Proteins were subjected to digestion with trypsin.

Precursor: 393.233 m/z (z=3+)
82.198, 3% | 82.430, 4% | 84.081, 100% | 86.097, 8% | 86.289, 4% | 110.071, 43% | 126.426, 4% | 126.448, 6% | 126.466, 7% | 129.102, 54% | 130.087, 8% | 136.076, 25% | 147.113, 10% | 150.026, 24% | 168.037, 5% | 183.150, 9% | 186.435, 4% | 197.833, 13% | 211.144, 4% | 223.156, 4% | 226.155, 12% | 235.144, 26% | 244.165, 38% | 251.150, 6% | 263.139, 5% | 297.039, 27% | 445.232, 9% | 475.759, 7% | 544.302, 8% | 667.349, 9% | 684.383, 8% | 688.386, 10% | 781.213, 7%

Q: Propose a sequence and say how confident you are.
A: KVYVGHHIPK 0.99

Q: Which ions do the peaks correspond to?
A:
y1 +K: 147.113
y2 +P: 244.165
y6: 688.386
y8^2+ +YV: 475.759
b6: 684.383
y1-H2O: 129.102
y1-NH3: 130.087
y2-H2O: 226.155
b2-NH3: 211.144
b6-NH3: 667.349
internal GHHI: 445.232
K-NH3 immonium: 84.081
L/I immonium: 86.097
H immonium: 110.071
Y immonium: 136.076

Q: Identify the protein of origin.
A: Polyadenylate-binding protein (SMACR_03445, A0A8S8ZXM2), residues 218 to 227.

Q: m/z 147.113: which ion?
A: The peak at m/z 147.113 is y1: the last residue (K), charge 1+.